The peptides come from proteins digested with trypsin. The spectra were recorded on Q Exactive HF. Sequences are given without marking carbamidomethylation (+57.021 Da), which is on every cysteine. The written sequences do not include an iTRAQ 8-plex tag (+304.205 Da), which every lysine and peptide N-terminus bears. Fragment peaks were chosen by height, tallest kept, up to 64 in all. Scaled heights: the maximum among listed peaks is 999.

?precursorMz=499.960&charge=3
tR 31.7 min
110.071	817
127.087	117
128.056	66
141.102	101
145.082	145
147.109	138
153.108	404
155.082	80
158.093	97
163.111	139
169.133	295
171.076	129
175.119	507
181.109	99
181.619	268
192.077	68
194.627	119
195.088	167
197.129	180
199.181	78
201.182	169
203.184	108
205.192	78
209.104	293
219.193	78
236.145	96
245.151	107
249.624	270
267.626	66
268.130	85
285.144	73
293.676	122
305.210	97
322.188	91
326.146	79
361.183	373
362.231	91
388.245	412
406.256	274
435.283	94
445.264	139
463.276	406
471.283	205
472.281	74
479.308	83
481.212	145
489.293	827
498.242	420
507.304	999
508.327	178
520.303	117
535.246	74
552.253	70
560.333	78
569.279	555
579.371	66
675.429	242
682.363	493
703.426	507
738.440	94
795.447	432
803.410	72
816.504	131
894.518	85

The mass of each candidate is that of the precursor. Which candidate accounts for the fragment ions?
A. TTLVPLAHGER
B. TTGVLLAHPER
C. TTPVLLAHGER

The answer is C. How many b and y ions match? 10 for A, 3 for B and 13 for C.

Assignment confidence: secure
Annotated peaks: 175.119: y1 | 361.183: y3 | 498.242: y4 | 249.624: y4^2+ | 569.279: y5 | 285.144: y5^2+ | 682.363: y6 | 795.447: y7 | 894.518: y8 | 406.256: b1 | 507.304: b2 | 703.426: b4 | 816.504: b5 | 158.093: y1-NH3 | 481.212: y4-NH3 | 552.253: y5-NH3 | 489.293: b2-H2O | 479.308: a2 | 169.133: int(PV-CO) | 181.109: int(AH-CO) | 195.088: int(HG) | 197.129: int(PV) | 209.104: int(AH) | 322.188: int(LAH) | 110.071: imm H | 305.210: tag ion